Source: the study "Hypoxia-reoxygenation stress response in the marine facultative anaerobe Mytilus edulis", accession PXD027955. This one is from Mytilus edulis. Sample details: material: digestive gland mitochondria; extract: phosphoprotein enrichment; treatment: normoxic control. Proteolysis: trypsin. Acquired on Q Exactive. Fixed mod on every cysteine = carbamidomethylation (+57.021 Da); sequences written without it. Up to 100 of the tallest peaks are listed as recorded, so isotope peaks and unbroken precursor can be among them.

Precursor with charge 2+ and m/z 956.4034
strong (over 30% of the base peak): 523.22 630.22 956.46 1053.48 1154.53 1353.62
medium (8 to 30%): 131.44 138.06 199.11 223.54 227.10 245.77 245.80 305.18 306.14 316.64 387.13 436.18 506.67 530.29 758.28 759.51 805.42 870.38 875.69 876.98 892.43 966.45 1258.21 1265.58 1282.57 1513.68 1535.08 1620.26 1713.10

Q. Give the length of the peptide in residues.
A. 17 residues in total.

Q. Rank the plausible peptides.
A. GDPECAQTSTQTISCEK
Probability correct: 0.99

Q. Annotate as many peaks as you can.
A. 199.11 int. PE-CO | 227.10 int. PE | 387.13 int. PEC | 436.18 y3 | 523.22 y4 | 630.22 b6 | 758.28 b7 | 870.38 y15++ | 966.45 y8 | 1053.48 y9 | 1154.53 y10 | 1265.58 y11-NH3 | 1353.62 y12

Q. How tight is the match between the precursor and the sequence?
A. Using the theoretical m/z of 956.4066, one obtains an error of -3.3 ppm.